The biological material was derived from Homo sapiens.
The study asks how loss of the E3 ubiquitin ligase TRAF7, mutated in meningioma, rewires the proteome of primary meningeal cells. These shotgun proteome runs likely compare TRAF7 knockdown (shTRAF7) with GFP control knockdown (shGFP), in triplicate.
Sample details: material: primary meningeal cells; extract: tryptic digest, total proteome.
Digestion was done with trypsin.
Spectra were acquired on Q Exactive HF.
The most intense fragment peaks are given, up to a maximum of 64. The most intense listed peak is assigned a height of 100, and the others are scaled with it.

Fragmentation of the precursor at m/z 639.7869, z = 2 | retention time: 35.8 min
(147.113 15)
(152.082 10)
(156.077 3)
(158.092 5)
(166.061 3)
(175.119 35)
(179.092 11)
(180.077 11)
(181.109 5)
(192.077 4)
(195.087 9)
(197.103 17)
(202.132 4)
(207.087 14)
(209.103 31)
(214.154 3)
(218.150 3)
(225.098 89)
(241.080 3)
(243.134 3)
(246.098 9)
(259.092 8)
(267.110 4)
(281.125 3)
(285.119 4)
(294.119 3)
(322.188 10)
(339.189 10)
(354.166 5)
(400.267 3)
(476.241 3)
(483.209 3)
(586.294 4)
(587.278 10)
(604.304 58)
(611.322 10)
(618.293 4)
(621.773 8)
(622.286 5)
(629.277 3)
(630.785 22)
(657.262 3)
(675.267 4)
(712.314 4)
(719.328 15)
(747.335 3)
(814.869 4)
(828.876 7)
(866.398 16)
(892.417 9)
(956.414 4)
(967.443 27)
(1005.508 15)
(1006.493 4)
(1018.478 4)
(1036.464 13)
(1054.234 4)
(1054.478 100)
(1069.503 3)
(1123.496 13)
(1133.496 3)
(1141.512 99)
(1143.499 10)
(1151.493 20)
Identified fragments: y1 +R = 175.12, y4 +TAE = 476.24, y5 +Q = 604.30, y6 +D = 719.33, y7 +F = 866.40, y8 +T = 967.44, y9 +S = 1054.48, y10 +S = 1141.51, b2 +HS = 225.10, b6 = 675.27, y1-NH3 = 158.09, y5-H2O = 586.29, y5-NH3 = 587.28, y9-H2O = 1036.46, y10-H2O = 1123.50, b2-H2O = 207.09, b3-H2O = 294.12, b6-H2O = 657.26, a2 = 197.10, prec-H2O^2 = 630.79
Hits: {"HSSTFDQTAER": "99%"}
PTMs: none
Calculated monoisotopic mass: 1277.5636 Da
Error: -3.4 ppm
Intensity explained: 65%
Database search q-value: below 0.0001
From protein: TSC22 domain family protein 2 (TSC22D2, O75157)
Protein's organism: Homo sapiens
Precursor neutral mass: 1277.559 Da